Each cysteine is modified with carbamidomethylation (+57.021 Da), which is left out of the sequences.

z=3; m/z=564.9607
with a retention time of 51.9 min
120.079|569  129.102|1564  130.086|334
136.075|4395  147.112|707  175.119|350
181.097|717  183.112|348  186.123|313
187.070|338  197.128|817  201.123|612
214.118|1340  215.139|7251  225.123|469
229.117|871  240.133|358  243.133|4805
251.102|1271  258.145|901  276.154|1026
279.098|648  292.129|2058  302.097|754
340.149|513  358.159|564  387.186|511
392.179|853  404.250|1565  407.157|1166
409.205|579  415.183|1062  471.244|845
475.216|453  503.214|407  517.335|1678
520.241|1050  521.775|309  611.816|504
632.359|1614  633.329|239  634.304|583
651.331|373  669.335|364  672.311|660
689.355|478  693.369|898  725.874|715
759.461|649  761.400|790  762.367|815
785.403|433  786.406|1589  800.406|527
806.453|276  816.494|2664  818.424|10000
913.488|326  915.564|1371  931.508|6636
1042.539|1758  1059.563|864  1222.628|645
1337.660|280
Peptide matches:
1. LELDYQLGEDIKEK, probability 99%
Modified residues: none
Bonds covered: 12 of 13
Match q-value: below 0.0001
From protein: Nucleosome assembly protein (SMACR_04506, A0A8S9A309)
Protein positions: 426-439
Organism: Sordaria macrospora
Neutral mass: 1691.860 Da
Annotated peaks: 129.102 y1-H2O, 130.086 y1-NH3, 136.075 imm Y, 147.112 y1, 187.070 int(GE), 201.123 int(LD-CO), 215.139 a2, 225.123 b2-H2O, 229.117 int(LD), 243.133 b2, 251.102 int(DY-CO), 258.145 y2-H2O, 276.154 y2, 279.098 int(DY), 292.129 int(YQ), 302.097 int(GED), 340.149 int(ELD-H2O), 358.159 int(ELD), 392.179 int(LDY), 404.250 y3, 407.157 int(DYQ), 415.183 int(LGED), 471.244 b4, 517.335 y4, 520.241 int(LDYQ), 521.775 y9-NH3 2+, 611.816 y10 2+, 632.359 y5, 634.304 b5, 669.335 y11 2+, 725.874 y12 2+, 761.400 y6, 762.367 b6, 800.406 y7-H2O, 818.424 y7, 913.488 y8-H2O, 931.508 y8, 1042.539 y9-NH3, 1059.563 y9, 1222.628 y10, 1337.660 y11

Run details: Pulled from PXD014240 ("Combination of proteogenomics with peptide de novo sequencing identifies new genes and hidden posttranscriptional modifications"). The sample is from Sordaria macrospora. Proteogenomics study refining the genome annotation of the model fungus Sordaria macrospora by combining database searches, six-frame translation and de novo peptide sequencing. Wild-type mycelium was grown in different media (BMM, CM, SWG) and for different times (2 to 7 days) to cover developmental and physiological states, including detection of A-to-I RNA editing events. Experimental condition: strain: R19027 (wild type); genotype: wild type; genome: PRJNA391581; material: mycelium; time: 7 days; medium: BMM liquid medium; method: trypsin digestion, pH 8. Digestion enzyme: trypsin.